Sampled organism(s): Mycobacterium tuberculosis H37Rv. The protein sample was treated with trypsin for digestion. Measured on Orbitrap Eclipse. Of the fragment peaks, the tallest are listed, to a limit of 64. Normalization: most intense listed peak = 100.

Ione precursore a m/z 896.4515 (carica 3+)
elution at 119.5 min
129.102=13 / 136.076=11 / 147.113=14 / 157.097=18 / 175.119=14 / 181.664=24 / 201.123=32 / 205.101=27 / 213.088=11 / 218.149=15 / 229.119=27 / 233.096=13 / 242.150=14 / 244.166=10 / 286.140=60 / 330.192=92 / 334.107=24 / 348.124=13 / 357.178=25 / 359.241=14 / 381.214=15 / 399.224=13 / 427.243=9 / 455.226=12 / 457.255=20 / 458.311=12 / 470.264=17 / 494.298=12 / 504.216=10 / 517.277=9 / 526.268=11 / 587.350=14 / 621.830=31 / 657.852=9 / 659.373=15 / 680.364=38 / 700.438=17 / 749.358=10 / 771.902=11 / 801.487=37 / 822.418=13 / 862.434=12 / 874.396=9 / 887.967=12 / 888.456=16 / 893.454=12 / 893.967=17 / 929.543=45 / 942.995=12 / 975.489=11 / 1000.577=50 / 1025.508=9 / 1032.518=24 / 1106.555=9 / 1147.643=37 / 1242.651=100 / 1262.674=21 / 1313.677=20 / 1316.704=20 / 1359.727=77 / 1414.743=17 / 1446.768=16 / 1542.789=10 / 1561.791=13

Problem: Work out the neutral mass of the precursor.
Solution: Result 2686.333 Da; calc: (m/z − 1.00728) × 3.

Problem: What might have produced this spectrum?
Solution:
1) DLGLAM[Oxidation]DAVAATGATAPLGSHAADIYAK | confident, 99%

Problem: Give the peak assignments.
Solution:
1242.651  y12
286.140  b3
680.364  y6
201.123  a2
621.830  y12^2
229.119  b2
357.178  int(DAVA)
334.107  int(AM[Oxidation]D)
1032.518  y10
1313.677  y13
470.264  b5
1414.743  y14
888.456  y8
381.214  y3
218.149  y2
242.150  int(GLA)
147.113  y1
129.102  y1-18
822.418  y17^2
399.224  b4
893.454  y19^2
494.298  y4
942.995  y20^2
975.489  y9
136.076  immonium Y
771.902  y16^2
1542.789  y16
Likely also present: TMDSPDFAQTIEVAIR, 2+, precursor 897.44. Ions: y1 175.119, b2 233.096, b3 348.124, y3 359.241, y4 458.311, y5 587.350, y6 700.438, y7 801.487, y8 929.543, y9 1000.577, y10 1147.643, y11 1262.674, y12 1359.727, y13 1446.768, y14 1561.791